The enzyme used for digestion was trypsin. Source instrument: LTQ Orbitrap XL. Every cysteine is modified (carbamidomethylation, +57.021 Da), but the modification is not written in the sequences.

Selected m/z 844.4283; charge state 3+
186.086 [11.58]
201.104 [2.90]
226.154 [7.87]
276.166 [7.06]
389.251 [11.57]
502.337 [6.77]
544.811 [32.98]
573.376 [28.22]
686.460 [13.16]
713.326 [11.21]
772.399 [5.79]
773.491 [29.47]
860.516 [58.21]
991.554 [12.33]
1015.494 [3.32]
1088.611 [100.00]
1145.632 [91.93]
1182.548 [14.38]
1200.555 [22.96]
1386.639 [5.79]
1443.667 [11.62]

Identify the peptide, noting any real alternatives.
NAGDAPKPYAAGSWGPMSSIALITR
Probability: 99%
Runners-up: none

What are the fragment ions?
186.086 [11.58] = b2
201.104 [2.90] = ?
226.154 [7.87] = int. PK
276.166 [7.06] = y2
389.251 [11.57] = y3
502.337 [6.77] = y4
544.811 [32.98] = y10^2+
573.376 [28.22] = y5
686.460 [13.16] = y6
713.326 [11.21] = b15-H2O^2+
772.399 [5.79] = ?
773.491 [29.47] = y7
860.516 [58.21] = y8
991.554 [12.33] = y9
1015.494 [3.32] = b21^2+
1088.611 [100.00] = y10
1145.632 [91.93] = y11
1182.548 [14.38] = b13-H2O
1200.555 [22.96] = b13
1386.639 [5.79] = b14
1443.667 [11.62] = b15

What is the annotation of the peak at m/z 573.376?
m/z 573.376 is y5: the last 5 residues (ALITR), charge 1+.

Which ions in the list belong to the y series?
y2, y3, y4, y5, y6, y7, y8, y9, y10 and y11.

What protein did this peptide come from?
Glucose-6-phosphate 1-dehydrogenase (zwfA, Q88P31), residues 456 to 480.

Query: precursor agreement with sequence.
The calculated value is m/z 844.4286, and the resulting error is -0.3 ppm.